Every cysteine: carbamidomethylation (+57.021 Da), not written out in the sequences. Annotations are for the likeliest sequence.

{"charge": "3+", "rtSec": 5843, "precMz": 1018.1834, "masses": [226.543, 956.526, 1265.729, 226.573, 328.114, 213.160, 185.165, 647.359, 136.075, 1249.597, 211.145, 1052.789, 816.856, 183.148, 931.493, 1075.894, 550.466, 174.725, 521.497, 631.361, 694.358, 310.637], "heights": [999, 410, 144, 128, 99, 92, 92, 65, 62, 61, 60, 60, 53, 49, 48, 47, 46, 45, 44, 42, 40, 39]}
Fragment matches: 631.361 is y5 | 956.526 is y8 | 1265.729 is y11 | 213.160 is b2 | 1249.597 is b11 | 185.165 is a2 | 328.114 is int(PDD) | 136.075 is Y immonium
Top hit: VLLSICSM[Oxidation]LTDPNPDDPLVPDIAHLYK
Certainty: 60%

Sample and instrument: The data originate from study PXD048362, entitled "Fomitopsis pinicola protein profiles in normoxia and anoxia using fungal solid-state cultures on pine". Sample from Fomitopsis pinicola. The proteins underwent trypsin digestion. The mass spectrometer was Orbitrap Exploris 480.